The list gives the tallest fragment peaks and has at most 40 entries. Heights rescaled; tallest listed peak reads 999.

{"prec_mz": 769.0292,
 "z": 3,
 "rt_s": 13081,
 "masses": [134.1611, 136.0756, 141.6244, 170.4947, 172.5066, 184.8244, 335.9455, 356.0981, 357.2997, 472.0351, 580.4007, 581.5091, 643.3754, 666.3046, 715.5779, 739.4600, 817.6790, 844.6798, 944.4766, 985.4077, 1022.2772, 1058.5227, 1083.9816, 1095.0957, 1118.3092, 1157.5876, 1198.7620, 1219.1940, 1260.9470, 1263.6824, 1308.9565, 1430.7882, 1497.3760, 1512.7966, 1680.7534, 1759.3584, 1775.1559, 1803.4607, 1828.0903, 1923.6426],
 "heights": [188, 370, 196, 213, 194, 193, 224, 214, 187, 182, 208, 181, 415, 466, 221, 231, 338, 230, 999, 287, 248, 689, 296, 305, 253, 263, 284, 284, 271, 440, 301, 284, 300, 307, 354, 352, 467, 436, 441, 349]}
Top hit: [+229.1629]-INWWDNVYGFDMSC[+57.0215]IR
ID confidence: fairly high
PTMs: a TMT 6/10/11-plex tag on the N-terminus and carbamidomethylation on C14; Chemical formula: C102[13C]4H150N25[15N]O28S2; Protein match: type I protein arginine methyltransferase (MGAL_10B094014, A0A8B6E7Z6); Protein positions: 198-213; Taxon: Mytilus galloprovincialis; Observed mass: 2304.066 Da
Fragment ions: 136.0756 (imm Y), 643.3754 (b3), 666.3046 (y5), 944.4766 (b5), 985.4077 (y8), 1058.5227 (b6), 1157.5876 (b7)

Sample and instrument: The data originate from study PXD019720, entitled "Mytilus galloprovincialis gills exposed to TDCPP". Sample: Mytilus galloprovincialis. Conditions of this sample: run type: fraction series; material: gills; mixed conditions: control, solvent control (acetone) and TDCPP 10 µg/L at 7 and 28 days; extract: high pH reversed-phase peptide fraction; fraction: fraction 7. The proteins had been digested by trypsin. The mass spectrometer used for acquisition was LTQ Orbitrap Elite.